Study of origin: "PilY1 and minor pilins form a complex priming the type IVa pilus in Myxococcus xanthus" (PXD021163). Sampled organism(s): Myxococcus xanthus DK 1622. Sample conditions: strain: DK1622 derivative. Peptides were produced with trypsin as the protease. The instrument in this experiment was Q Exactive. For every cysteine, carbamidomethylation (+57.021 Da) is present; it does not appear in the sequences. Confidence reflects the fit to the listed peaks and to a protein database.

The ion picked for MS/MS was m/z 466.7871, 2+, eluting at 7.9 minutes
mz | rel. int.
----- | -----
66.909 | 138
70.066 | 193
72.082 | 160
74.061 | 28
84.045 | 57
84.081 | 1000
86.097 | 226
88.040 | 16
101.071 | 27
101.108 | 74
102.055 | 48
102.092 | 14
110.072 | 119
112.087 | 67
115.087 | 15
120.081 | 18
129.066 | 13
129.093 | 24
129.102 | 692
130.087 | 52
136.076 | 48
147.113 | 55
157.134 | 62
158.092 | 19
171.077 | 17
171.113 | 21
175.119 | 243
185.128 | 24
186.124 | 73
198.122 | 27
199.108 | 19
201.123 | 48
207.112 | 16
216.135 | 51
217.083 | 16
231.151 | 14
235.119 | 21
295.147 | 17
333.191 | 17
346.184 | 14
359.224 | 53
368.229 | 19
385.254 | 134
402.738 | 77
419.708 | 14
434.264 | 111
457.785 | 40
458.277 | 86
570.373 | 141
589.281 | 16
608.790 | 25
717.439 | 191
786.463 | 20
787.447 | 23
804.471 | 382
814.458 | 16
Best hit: KSFGKPIR [0.99]
Calculated monoisotopic mass: 931.5603 Da
Backbone bonds with an ion: 5 of 7
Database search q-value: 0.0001
From protein: Cyclohexane-1-carbonyl-CoA dehydrogenase (MXAN_3797, Q1D5U4)
Taxon: Myxococcus xanthus
Neutral mass: 931.560 Da
Residues whose order the peaks leave open: G4-K5, P6-I7
Interpreted peaks: 70.066 imm. P, 84.081 imm. K-NH3, 86.097 imm. L/I, 101.108 a1, 112.087 imm. R-NH3, 120.081 imm. F, 158.092 y1-NH3, 175.119 y1, 198.122 b2-H2O, 199.108 b2-NH3, 216.135 b2, 333.191 internal FGK, 359.224 y6 2+, 368.229 y3-NH3, 385.254 y3, 402.738 y7 2+, 457.785 precursor-H2O 2+, 458.277 precursor-NH3 2+, 570.373 y5, 717.439 y6, 786.463 y7-H2O, 787.447 y7-NH3, 804.471 y7